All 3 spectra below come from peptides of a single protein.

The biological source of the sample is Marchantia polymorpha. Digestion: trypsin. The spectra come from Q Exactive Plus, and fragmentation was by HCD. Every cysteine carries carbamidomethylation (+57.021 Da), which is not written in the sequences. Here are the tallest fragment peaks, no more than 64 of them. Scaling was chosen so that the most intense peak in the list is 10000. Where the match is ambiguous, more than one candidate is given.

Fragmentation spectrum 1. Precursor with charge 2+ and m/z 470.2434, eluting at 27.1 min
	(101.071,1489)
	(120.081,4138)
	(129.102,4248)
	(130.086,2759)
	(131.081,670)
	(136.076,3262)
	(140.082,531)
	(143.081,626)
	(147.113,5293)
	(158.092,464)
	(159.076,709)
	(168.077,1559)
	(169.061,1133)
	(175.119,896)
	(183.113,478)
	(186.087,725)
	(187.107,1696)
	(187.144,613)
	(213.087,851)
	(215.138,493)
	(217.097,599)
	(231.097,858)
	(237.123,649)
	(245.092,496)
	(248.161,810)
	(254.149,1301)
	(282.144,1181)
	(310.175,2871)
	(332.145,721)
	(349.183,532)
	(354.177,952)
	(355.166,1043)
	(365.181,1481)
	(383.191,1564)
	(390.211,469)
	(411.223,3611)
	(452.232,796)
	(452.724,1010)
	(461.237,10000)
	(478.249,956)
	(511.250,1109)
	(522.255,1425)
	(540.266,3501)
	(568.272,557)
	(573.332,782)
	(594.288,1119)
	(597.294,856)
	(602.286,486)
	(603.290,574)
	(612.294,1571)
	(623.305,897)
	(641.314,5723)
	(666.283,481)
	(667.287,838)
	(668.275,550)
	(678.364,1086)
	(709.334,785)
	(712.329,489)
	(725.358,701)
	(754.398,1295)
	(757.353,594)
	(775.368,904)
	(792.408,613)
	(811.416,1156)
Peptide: QGLTETYK (confidence 99%)
Peak annotations: 101.071 a1; 129.102 y1-H2O; 130.086 y1-NH3; 136.076 imm. Y; 147.113 y1; 158.092 a2; 168.077 b2-H2O; 169.061 b2-NH3; 186.087 b2; 187.144 int. LT-CO; 213.087 int. TE-H2O; 215.138 int. LT; 231.097 int. TE; 282.144 b3-NH3; 310.175 y2; 332.145 int. TET; 383.191 b4-NH3; 411.223 y3; 461.237 p-H2O++; 511.250 b5-H2O; 522.255 y4-H2O; 540.266 y4; 612.294 b6-H2O; 623.305 y5-H2O; 641.314 y5; 754.398 y6; 775.368 b7-H2O; 811.416 y7

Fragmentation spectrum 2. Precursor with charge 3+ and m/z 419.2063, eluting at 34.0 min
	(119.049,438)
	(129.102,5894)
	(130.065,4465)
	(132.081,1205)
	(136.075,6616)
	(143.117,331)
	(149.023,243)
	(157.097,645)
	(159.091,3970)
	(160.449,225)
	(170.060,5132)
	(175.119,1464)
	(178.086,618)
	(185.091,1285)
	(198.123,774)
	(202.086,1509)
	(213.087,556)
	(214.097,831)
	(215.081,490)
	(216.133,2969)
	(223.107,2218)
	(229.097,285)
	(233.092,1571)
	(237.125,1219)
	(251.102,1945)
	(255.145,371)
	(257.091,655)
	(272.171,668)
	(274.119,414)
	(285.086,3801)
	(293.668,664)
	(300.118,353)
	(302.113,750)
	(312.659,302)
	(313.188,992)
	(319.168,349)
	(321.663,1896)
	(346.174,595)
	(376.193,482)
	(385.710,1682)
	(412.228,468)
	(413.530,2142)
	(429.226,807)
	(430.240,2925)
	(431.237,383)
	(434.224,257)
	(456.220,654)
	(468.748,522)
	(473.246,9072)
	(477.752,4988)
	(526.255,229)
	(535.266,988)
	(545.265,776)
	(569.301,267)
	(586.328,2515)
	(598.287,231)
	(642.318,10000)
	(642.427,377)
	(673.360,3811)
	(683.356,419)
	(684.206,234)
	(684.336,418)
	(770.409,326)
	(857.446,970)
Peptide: WDPSKPDGTPR (confidence 99%)
Peak annotations: 159.091 imm. W; 175.119 y1; 255.145 y2-NH3; 272.171 y2; 274.119 a2; 300.118 int. DPS; 302.113 b2; 312.659 y6-H2O++; 313.188 int. PSK; 321.663 y6++; 385.710 y7++; 412.228 y4-H2O; 413.530 p-NH3+++; 429.226 y8++; 430.240 y4; 468.748 y9-H2O++; 477.752 y9++; 526.255 y10-H2O++; 535.266 y10++; 545.265 y5; 642.318 y6; 770.409 y7; 857.446 y8
Another precursor seems to contribute: YSLPNSR, charge 2, m/z 418.72; its peaks: 251.102 b2; 376.193 y3; 473.246 y4; 586.328 y5; 673.360 y6

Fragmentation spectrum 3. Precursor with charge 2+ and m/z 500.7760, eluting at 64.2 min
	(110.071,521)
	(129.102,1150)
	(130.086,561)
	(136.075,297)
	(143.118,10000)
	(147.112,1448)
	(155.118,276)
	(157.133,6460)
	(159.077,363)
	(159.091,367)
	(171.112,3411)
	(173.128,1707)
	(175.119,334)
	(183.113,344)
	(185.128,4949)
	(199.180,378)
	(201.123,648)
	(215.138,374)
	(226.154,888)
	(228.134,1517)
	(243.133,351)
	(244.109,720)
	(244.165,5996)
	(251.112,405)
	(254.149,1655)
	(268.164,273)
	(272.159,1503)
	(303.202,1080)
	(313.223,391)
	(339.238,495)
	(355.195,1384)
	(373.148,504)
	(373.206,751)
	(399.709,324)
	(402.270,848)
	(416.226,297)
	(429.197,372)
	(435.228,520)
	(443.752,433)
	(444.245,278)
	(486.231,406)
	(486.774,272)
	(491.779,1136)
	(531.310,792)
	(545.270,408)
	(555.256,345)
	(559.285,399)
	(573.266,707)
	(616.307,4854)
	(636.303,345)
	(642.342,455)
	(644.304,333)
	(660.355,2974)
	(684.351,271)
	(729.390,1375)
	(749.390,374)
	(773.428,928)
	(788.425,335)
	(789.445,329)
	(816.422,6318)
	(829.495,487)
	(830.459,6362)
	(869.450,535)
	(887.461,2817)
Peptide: LASLGWEPK (confidence 99%)
Peak annotations: 129.102 y1-H2O; 130.086 y1-NH3; 147.112 y1; 157.133 a2; 159.077 int. AS; 159.091 imm. W; 173.128 int. SL-CO; 183.113 int. SL-H2O; 185.128 b2; 201.123 int. SL; 226.154 y2-H2O; 244.109 int. GW; 244.165 y2; 254.149 b3-H2O; 272.159 b3; 355.195 y3-H2O; 373.148 int. GWE; 373.206 y3; 399.709 y7-H2O++; 435.228 y8-H2O++; 486.231 int. LGWE; 559.285 y4; 616.307 y5; 729.390 y6; 816.422 y7; 869.450 y8-H2O; 887.461 y8
Another precursor seems to contribute: GLGLEEVGVK, charge 2, m/z 500.79; its peaks: 171.112 b2; 228.134 b3; 303.202 y3; 402.270 y4; 531.310 y5; 660.355 y6; 830.459 y8

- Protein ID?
  GDP-L-fucose synthase (MARPO_0064s0048, A0A2R6WRC1).

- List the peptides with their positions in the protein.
  WDPSKPDGTPR (264-274), LASLGWEPK (282-290), QGLTETYK (295-302).

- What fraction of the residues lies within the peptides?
  Coverage = 28/315 residues = 9%.